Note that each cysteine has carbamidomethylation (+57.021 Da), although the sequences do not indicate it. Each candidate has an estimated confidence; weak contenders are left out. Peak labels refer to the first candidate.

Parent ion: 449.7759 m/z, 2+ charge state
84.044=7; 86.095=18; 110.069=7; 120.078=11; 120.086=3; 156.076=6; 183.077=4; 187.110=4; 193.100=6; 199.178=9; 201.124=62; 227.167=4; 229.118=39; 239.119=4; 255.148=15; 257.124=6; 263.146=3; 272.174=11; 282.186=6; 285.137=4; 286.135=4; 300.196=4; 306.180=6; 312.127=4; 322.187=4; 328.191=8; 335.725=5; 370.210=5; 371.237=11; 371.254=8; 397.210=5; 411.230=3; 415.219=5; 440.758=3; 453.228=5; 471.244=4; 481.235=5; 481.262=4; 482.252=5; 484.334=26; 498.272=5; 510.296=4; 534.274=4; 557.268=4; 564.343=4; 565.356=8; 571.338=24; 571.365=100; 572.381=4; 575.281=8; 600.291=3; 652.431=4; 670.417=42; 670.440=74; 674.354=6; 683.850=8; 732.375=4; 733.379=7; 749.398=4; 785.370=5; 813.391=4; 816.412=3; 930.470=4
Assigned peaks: 571.365: y5 | 201.124: a2 | 670.417: y6 | 229.118: b2 | 484.334: y4 | 86.095: Imm-L/I | 255.148: y2-NH3 | 272.174: y2 | 371.237: y3 | 328.191: b3 | 415.219: b4 | 397.210: b4-H2O | 300.196: a3 | 187.110: int. VS | 510.296: b5-H2O | 440.758: precursor-H2O 2+
Peptide: DIVSLVPR (confidence 0.99)
PTMs: none; Chemical formula: C40H71N11O12; Precursor mass error: +9.9 ppm; Matched intensity: 52%; Backbone bonds with an ion: 5 of 7; Source protein: Fatty acid CoA ligase Acsl3 (ACSL3, O95573); Organism: Homo sapiens

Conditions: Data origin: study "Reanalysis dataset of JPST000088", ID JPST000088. This sample is of Homo sapiens origin. The proteins were cleaved with trypsin. Spectrometer: TripleTOF 5600.